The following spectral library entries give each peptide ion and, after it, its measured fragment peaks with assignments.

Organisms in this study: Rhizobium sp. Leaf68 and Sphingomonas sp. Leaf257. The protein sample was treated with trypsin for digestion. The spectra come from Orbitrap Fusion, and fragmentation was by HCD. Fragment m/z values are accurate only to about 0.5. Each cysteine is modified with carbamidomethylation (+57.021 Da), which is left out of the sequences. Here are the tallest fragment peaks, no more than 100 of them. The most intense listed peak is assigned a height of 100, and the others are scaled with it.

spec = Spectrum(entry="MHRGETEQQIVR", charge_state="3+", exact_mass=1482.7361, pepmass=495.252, mzs=[129.11,175.10,213.16,240.36,241.18,249.16,252.14,257.10,268.97,274.24,277.07,282.16,292.18,304.89,306.15,313.30,325.23,334.16,341.50,342.76,347.71,352.35,353.15,355.66,356.70,369.44,387.31,388.25,389.40,398.30,399.27,403.23,407.17,407.90,412.30,419.46,421.24,425.04,427.13,428.47,429.83,434.05,439.85,445.92,451.53,452.18,454.91,459.11,467.70,471.56,473.53,474.75,476.41,477.38,480.22,482.43,483.54,484.63,485.36,486.37,489.64,497.31,498.34,515.38,516.37,540.57,541.44,549.30,563.27,573.30,583.38,590.81,596.52,599.61,608.43,609.34,611.26,612.37,625.39,626.39,627.35,640.41,643.42,644.37,645.63,646.45,659.40,667.60,668.49,676.99,678.03,694.34,710.47,712.30,737.43,772.40,813.48,841.38,842.36,969.47], intensities=[10,51,7,15,10,11,10,10,21,42,9,8,7,11,20,19,7,13,7,13,26,7,9,14,22,9,65,11,11,11,7,9,20,7,22,17,43,10,10,7,24,12,20,28,10,9,8,8,12,7,10,8,20,16,12,7,29,10,35,6,35,11,19,78,13,11,7,19,8,7,14,16,6,20,39,9,28,7,8,38,6,12,67,11,6,7,32,10,62,100,10,29,8,9,9,9,10,32,9,9], ann=["","y1","b3(2+)","","","","","","","y2","","","","","b5(2+)","","","","","","","","","","b6(2+)","","y3","y3 iso1","","","","","b3-H2O","","","","b7(2+)","","","","","","","","","","","","","","","","","","","","","","b8(2+)","","parent-H2O(3+)","y4-H2O","y4-NH3","y4","y4 iso1","","","b9(2+)","","","","","","","y10(2+)","","b5","b5 iso1","y5-H2O","y5-NH3","y5-NH3 iso1","","y5","y5 iso1","","b11-H2O(2+)","","","","y11(2+)","","b6-H2O","","b6","","y6","","b7","b7 iso1","b8"])
Confidence: very strong, 99%

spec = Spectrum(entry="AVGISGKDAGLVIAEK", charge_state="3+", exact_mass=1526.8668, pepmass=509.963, mzs=[110.20,120.10,129.10,130.09,143.16,144.13,147.12,171.05,175.14,185.15,186.11,187.11,195.11,199.17,213.14,215.15,221.17,228.12,232.18,239.15,240.14,258.24,272.21,273.20,276.20,285.14,294.18,313.25,315.19,334.26,342.32,347.25,348.27,352.26,369.21,370.11,388.20,391.26,447.28,449.97,456.37,459.31,460.30,461.35,462.44,465.30,471.44,481.89,489.73,492.49,498.37,504.26,506.57,516.33,517.36,522.40,523.60,530.35,532.38,541.91,548.36,549.45,550.92,558.31,559.37,560.45,566.34,585.50,587.36,588.42,594.43,595.35,629.32,650.76,670.57,672.43,679.41,680.01,684.34,686.32,695.48,701.39,713.41,728.63,729.51,730.46,798.39,799.47,800.53,809.48,815.44,827.46,841.51,856.54,898.53,899.49,915.55,916.54,1011.60,1063.61], intensities=[10,22,28,7,100,3,12,33,6,9,7,5,4,4,3,6,3,14,9,9,4,13,5,6,10,3,3,7,3,4,5,23,4,5,15,4,6,3,4,5,4,4,20,3,3,7,4,3,7,6,10,9,5,27,4,11,4,3,4,3,10,3,13,4,15,4,6,5,11,4,50,4,7,7,6,3,70,23,3,4,4,9,3,10,14,3,3,9,11,3,7,5,3,3,12,3,24,6,3,3], ann=["","","y1-H2O","","a2","","y1","b2","","","","","","","","","","b3","","","","y2-H2O","","","y2","","","","","","","y3","","","","","","","","","","","y4","y4 iso1","","","","","","","","parent-H2O(3+)","","","","y10(2+)","","","","","","","y11(2+)","","y5","y5 iso1","","","","","y12(2+)","","","","","y6","y14(2+)","","","","","","","","y7","y7 iso1","","b9","y8","","","","","b10","y9-NH3","y9-NH3 iso1","y9","y9 iso1","",""])
Confidence: very strong, 99%

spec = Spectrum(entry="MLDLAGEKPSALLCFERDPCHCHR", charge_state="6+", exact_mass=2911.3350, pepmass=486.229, mzs=[110.22,115.14,120.11,129.13,130.12,131.17,133.06,136.12,147.10,157.11,159.09,167.08,172.14,175.11,185.14,187.16,199.21,201.12,217.16,229.10,230.15,238.11,240.18,245.16,247.57,256.16,258.10,272.18,280.11,298.18,305.20,312.21,341.22,342.25,344.86,359.36,360.19,361.17,369.23,384.24,385.34,389.20,390.21,395.28,401.13,413.34,424.58,428.29,431.33,433.83,434.83,442.08,445.31,447.39,468.16,469.19,472.18,473.30,497.29,498.79,500.44,518.31,519.49,525.42,548.21,552.23,563.11,569.13,570.17,600.40,609.36,610.39,621.50,633.64,641.30,642.19,659.49,683.34,685.67,686.39,691.33,699.34,707.48,708.30,709.29,741.92,769.32,778.59,779.36,787.50,788.38,821.35,822.39,843.99,844.83,866.41,867.43,900.48,935.84,979.64], intensities=[9,9,24,81,12,10,13,28,8,15,11,8,13,42,14,17,8,15,48,11,10,10,11,21,10,15,12,7,11,10,13,14,10,9,10,9,84,12,12,12,20,17,13,7,8,10,8,8,7,100,12,7,18,8,10,11,43,24,8,10,12,14,14,25,12,10,15,10,20,10,33,10,7,12,8,7,8,12,15,9,9,7,40,39,8,7,10,11,7,65,11,11,9,26,7,29,11,9,11,19], ann=["immonium H","","immonium F","","","","","","","","","","","y1","","","","","a2","","","","","b2","","","","","","","","y2","","","","","b3","b3 iso1","","","","","","","","","","","","y6(2+)","","","a4","","","","y3","","","","","","","","","","","","","","y4","y4 iso1","","","","","","","","","","","y10(2+)","","","","y5","","","y11(2+)","","","","y12(2+)","","y6","y6 iso1","y13(2+)","","y15(2+)"])
Confidence: very strong, 99%